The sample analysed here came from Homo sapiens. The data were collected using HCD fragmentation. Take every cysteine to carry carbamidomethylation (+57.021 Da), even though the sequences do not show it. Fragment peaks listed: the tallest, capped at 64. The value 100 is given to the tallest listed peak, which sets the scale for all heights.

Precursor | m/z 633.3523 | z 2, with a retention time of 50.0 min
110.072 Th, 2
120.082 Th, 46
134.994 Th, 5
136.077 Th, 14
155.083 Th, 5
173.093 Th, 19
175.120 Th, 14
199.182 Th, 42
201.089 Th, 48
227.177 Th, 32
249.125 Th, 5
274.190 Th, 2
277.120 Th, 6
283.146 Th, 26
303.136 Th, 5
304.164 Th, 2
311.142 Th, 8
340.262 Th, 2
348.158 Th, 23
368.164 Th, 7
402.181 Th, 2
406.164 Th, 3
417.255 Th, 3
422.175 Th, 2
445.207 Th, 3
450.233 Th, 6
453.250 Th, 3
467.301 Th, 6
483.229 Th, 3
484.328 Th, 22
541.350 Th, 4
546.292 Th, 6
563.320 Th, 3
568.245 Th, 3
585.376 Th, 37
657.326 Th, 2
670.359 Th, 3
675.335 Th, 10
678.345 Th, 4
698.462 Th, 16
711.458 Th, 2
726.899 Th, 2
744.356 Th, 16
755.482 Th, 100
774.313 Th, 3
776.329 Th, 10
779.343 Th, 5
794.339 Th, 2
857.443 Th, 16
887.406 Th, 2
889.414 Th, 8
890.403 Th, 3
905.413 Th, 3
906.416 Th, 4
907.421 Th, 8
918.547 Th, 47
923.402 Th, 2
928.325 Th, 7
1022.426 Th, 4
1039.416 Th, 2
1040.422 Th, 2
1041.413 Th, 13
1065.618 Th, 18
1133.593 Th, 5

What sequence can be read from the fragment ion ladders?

The precursor m/z of 633.3523 at charge 2+ translates to a neutral mass of 1264.690 Da.

The y ions, taken from the C-terminus, build up from water plus a proton (19.018):
y1 175.120: +156.102 = R
y2 274.190: +99.070 = V
y4 484.328: +210.138 = tentatively L/I + P, order unknown
y5 585.376: +101.048 = T
y6 698.462: +113.086 = L/I
y7 755.482: +57.020 = G
y8 918.547: +163.065 = Y
y9 1065.618: +147.071 = F
Gap from the last y ion to MH+: 200.08 = tentatively A + E, order unknown

b ladder, starting at 1.007 for a proton, read from the N-terminus:
b2 201.089: +200.082 = tentatively A + E, order unknown
b3 348.158: +147.069 = F
b5 568.245: +220.087 = tentatively G + Y, order unknown

From these steps alone: [gap 200.082]FYGLT[gap 210.138]VR. Leu and Ile weigh the same, so both are written L.

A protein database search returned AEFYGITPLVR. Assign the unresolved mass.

200.082 Da is AE, whose residues add up to 200.080.
210.138 Da is PL, whose residues add up to 210.137.
Whole peptide: calculated 1264.682 Da, measured 1264.690.

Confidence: 99%
Peak annotations:
755.482	y7
201.089	b2
918.547	y8
120.082	Imm-F
585.376	y5
283.146	int FY-CO
348.158	b3
484.328	y4
173.093	a2
1065.618	y9
698.462	y6
175.120	y1
136.077	Imm-Y
311.142	int FY
368.164	int FYG
277.120	int EF
467.301	y4-NH3
249.125	int EF-CO
568.245	b5
274.190	y2